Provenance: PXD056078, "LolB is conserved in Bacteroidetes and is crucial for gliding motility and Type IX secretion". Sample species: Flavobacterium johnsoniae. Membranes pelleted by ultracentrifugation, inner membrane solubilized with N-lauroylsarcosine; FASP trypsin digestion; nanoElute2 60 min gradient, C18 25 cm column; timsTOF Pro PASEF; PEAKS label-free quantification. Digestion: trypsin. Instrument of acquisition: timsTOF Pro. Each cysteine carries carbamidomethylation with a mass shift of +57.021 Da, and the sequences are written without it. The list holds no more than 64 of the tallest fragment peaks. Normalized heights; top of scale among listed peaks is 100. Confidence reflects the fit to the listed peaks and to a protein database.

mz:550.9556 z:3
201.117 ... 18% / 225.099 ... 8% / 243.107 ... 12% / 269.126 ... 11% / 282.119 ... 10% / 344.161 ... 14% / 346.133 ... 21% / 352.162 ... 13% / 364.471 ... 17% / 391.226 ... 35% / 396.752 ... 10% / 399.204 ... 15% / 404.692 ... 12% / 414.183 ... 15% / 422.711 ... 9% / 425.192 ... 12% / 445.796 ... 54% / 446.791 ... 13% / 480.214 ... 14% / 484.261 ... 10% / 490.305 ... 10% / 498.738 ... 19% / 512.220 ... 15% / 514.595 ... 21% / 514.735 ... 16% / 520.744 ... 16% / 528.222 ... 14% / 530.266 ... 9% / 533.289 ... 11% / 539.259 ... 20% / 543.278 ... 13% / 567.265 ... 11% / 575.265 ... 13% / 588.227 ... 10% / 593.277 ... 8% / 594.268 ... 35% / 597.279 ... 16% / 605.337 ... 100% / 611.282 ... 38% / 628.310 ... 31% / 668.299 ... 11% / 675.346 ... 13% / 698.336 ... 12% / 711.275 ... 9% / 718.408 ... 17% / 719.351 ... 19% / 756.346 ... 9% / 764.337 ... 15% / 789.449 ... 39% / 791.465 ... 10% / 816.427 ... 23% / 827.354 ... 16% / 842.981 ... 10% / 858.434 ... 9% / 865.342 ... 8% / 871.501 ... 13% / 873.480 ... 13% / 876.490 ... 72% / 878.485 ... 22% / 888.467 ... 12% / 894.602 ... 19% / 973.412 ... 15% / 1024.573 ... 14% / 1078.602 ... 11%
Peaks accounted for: 225.099 b2-H2O, 243.107 b2, 490.305 y4, 539.259 b5-H2O, 605.337 y5, 611.282 b6-NH3, 628.310 b6, 718.408 y6, 789.449 y7, 876.490 y8
ID: NQVTNAFSAIDVMLK - almost certain
Molecular formula: C72H119N19O23S; Theoretical neutral mass: 1649.8447 Da; Matched intensity: 30%; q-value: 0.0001; Protein: LemA protein (SAMN05444388_106140, A0A1M5Q0B3); Residues: 27-41; Residues the ladder does not order: N1-Q2, V3-A6, V12-K15